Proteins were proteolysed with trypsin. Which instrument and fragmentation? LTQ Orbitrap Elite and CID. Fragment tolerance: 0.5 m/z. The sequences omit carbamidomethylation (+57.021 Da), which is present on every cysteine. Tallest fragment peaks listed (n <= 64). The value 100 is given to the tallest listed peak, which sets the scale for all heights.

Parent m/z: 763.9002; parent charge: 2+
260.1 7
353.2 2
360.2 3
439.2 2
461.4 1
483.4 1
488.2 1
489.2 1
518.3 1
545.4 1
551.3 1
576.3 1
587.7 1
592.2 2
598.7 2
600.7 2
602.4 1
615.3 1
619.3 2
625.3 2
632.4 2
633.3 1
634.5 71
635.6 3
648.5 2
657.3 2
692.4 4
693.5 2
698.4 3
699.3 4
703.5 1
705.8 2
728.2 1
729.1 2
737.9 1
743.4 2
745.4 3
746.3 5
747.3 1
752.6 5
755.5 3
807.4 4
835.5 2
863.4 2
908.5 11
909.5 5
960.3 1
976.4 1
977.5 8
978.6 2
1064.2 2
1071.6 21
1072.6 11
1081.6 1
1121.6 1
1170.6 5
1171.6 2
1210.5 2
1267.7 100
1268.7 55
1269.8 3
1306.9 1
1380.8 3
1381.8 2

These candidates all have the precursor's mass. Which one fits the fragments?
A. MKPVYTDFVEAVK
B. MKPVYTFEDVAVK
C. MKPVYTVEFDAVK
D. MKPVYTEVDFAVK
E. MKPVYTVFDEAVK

The answer is A. b and y ion matches: 16 for A, 12 for B, 12 for C, 12 for D and 14 for E.

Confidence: 99%
What each peak is:
908.5,y8
1071.6,y9
1170.6,y10
1267.7,y11
634.5,y11^2
698.4,y12^2
260.1,b2
835.5,b7
1210.5,b10
1380.8,b12
909.5,y8 iso1
1072.6,y9 iso1
1171.6,y10 iso1
1268.7,y11 iso1
1381.8,b12 iso1